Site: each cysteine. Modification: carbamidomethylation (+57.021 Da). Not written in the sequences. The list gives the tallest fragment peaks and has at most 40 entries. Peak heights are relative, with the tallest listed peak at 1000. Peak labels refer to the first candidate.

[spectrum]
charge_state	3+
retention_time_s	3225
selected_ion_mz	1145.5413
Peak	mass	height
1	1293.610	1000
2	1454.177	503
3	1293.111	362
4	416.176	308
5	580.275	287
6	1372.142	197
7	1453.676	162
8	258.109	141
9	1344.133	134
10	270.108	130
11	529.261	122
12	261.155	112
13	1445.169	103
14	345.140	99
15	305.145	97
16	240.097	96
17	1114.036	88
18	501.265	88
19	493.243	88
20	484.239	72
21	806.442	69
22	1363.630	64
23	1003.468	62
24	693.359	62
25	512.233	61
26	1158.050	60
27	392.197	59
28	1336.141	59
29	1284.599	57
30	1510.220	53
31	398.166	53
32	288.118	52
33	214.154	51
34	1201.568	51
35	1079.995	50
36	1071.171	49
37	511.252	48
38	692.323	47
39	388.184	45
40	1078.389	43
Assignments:
261.155	y2+ +NK
392.197	y3+ +M
493.243	y4+ +T
580.275	y5+ +S
693.359	y6+ +I
806.442	y7+ +L
1114.036	y18++
1293.111	y22++
1372.142	y24++ +GT
1453.676	y25++ +Y
1510.220	y26++ +I
288.118	b3+ +ASE
416.176	b4+ +Q
529.261	b5+ +I
692.323	b6+ +Y
1284.599	y22-NH3++
1363.630	y24-NH3++
1445.169	y25-NH3++
270.108	b3-H2O+
398.166	b4-H2O+
511.252	b5-H2O+
512.233	b5-NH3+
388.184	a4+
501.265	a5+
240.097	internal-EQ-H2O
258.109	internal-EQ
345.140	internal-SEQ
1293.610	y22++ iso1
1454.177	y25++ iso1
Putative IDs:
1) ASEQIYGTPSSSPYECLRQSCNILISTMNK, 90%
Theoretical neutral mass: 3433.5952 Da | Precursor error: +2.0 ppm | Share of listed intensity explained: 86% | Protein: Dynactin subunit 1 (DCTN1, Q14203) | Residues: 873-902 | Protein's organism: Homo sapiens | Observed mass: 3433.602 Da

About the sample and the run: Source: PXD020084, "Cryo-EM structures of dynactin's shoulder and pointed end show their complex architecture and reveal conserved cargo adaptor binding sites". This sample is of Homo sapiens origin. Structural study of the dynactin complex combining cryo-EM with crosslinking mass spectrometry to build models of the shoulder and pointed end. Purified dynactin was crosslinked with BS3, digested, and crosslinked peptides were enriched by strong cation exchange and size exclusion chromatography fractionation before LC-MS/MS; crosslinks support subunit assignment. Peptides were produced with trypsin as the protease. The instrument used was Orbitrap Fusion Lumos.